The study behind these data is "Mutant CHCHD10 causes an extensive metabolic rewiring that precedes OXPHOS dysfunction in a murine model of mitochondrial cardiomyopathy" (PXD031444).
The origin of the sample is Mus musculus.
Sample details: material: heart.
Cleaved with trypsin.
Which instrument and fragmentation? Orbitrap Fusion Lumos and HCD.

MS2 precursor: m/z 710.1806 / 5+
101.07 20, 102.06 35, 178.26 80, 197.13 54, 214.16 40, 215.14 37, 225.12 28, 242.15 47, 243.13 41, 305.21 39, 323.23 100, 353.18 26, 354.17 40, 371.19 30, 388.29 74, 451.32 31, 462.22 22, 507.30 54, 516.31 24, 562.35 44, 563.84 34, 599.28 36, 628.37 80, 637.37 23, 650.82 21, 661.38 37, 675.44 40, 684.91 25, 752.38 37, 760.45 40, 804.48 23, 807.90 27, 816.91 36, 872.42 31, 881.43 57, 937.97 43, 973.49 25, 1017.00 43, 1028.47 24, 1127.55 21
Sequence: QLEVEK(tmtpro)LELQSALEEAEASLEHEEGK(tmtpro)
Estimated confidence: very likely
Close rivals: none found
PTMs: a TMTpro tag on K6 and a TMTpro tag on K26
Chemical formula: C141[13C]14H254N34[15N]4O55
Calculated monoisotopic mass: 3545.8598 Da
Precursor mass error: +1.9 ppm
Bonds covered: 11 of 25
Order not shown by the fragments: Q1-L2, V4-K6, L7-E8, L9-Q10, A16-G25
Fragment annotation: 451.32 y1 +K(tmtpro); 752.38 y11^2+; 816.91 y12^2+ +E; 881.43 y13^2+ +E; 937.97 y14^2+ +L; 973.49 y15^2+ +A; 1017.00 y16^2+ +S; 242.15 b2 +QL; 371.19 b3 +E; 516.31 b6^2+ +VEK(tmtpro); 637.37 b8^2+ +LE; 807.90 y12-H2O^2+; 872.42 y13-H2O^2+; 225.12 b2-NH3; 353.18 b3-H2O; 354.17 b3-NH3; 507.30 b6-H2O^2+; 563.84 b7-H2O^2+; 628.37 b8-H2O^2+; 684.91 b9-H2O^2+; 101.07 a1; 214.16 a2; 215.14 int(LE-CO); 243.13 int(LE); 562.35 int(EK(tmtpro)); 675.44 int(EK(tmtpro)L); 804.48 int(EK(tmtpro)LE); 102.06 imm. E; 305.21 tag ion